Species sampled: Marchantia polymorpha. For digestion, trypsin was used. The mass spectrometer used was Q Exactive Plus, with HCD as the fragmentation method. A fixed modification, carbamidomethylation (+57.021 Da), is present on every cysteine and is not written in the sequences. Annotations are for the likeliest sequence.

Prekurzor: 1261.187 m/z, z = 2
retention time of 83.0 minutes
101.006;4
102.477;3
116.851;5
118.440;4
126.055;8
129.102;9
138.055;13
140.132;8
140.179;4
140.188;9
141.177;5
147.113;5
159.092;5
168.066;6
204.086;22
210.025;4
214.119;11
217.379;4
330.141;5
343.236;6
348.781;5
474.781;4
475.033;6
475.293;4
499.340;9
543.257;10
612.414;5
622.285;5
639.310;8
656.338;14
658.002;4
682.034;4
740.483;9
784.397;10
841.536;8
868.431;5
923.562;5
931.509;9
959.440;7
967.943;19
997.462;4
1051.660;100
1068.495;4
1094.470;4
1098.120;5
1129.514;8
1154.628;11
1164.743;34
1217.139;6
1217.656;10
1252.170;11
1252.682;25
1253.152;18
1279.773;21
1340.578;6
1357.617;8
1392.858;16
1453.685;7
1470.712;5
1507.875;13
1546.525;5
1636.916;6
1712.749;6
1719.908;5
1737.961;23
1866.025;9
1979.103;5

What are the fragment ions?
- 129.10: y1-18
- 147.11: y1
- 214.12: b2
- 330.14: internal NSQ
- 343.24: y3
- 499.34: y4
- 543.26: b5
- 612.41: y5
- 639.31: b6-17
- 656.34: b6
- 740.48: y6
- 784.40: b7
- 841.54: y7
- 868.43: b8-17
- 997.46: b9-17
- 1051.66: y9
- 1129.51: b10
- 1154.63: y20(2+)
- 1164.74: y10
- 1252.17: p-18(2+)
- 1252.68: p-17(2+)
- 1279.77: y11
- 1340.58: b12-17
- 1357.62: b12
- 1392.86: y12
- 1453.69: b13-17
- 1470.71: b13
- 1507.88: y13
- 1636.92: y14
- 1737.96: y15
- 1866.03: y16
- 1979.10: y17

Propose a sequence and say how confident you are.
#1 NVNSQLQTEDIDIPLTQIRPVK | almost certain